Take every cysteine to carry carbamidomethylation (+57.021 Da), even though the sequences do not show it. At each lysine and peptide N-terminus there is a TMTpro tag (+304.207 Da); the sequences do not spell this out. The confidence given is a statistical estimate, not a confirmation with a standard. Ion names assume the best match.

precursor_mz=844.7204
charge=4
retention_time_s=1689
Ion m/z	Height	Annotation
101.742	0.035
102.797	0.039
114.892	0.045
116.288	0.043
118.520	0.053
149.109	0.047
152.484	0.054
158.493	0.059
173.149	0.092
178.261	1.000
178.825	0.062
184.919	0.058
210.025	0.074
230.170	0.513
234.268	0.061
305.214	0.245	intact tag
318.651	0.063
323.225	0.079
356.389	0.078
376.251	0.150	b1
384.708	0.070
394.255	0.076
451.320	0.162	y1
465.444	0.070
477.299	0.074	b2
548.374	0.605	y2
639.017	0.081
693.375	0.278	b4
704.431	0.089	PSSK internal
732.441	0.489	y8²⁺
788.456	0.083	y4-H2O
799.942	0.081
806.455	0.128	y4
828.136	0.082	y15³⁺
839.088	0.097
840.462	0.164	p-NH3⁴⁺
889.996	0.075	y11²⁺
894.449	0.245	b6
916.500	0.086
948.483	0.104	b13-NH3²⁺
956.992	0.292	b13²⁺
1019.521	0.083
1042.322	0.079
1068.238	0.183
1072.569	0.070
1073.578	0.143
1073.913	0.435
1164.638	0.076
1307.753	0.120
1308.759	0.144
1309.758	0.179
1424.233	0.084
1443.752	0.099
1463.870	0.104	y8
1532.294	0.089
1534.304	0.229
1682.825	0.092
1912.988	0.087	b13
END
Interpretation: ATTDNSPSSKAEDGPAKEEPK (high)
Formula: C120[13C]28H243N29[15N]8O50
Matched intensity: 40%
Cleavages seen: 9 of 20
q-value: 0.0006
Observed mass: 3374.852 Da
Order not shown by the fragments: T3-D4, N5-S6, P7-K10, A11-D13, G14-K17

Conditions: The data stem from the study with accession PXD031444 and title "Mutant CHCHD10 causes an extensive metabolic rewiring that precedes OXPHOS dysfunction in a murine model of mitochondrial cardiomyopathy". Sampled organism(s): Mus musculus. Sample conditions: material: heart. Digest: trypsin. The spectra come from Orbitrap Fusion Lumos, and fragmentation was by HCD.